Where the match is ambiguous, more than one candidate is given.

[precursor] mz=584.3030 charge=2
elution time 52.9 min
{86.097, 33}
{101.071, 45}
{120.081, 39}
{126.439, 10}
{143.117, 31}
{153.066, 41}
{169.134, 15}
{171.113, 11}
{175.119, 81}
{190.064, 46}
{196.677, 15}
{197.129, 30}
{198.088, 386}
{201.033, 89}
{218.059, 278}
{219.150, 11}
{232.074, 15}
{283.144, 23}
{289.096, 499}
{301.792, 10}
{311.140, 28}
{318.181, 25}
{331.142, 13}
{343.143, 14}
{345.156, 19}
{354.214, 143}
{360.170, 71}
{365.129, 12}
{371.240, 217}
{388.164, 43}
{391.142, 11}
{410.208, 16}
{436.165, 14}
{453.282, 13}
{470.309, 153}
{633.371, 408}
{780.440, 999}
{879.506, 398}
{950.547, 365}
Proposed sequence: GC[Carbamidomethyl]AVFYVPVR
P(correct): 99%
Elemental formula: C54H82N14O13S
Theoretical neutral mass: 1166.5907 Da
Intensity explained: 85%
Bond coverage: 7 of 9
Neutral mass: 1166.591 Da
Peak identities: 175.12 is y1+, 371.24 is y3+, 470.31 is y4+, 633.37 is y5+, 780.44 is y6+, 879.51 is y7+, 950.55 is y8+, 218.06 is b2+, 289.10 is b3+, 388.16 is b4+, 354.21 is y3-NH3+, 453.28 is y4-NH3+, 190.06 is a2+, 360.17 is a4+, 143.12 is int(AV-CO), 169.13 is int(VP-CO), 171.11 is int(AV), 197.13 is int(VP), 232.07 is int(C[Carbamidomethyl]A), 283.14 is int(FY-CO), 311.14 is int(FY), 318.18 is int(AVF), 331.14 is int(C[Carbamidomethyl]AV), 410.21 is int(VFY), 120.08 is imm(F)

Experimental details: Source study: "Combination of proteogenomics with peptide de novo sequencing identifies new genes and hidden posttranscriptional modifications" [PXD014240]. Taxon: Sordaria macrospora. Sample details: strain: R19027 (wild type); genotype: wild type; genome: PRJNA391581; material: mycelium; time: 7 days; medium: BMM liquid medium; method: trypsin digestion, pH 8. Proteins were proteolysed with trypsin.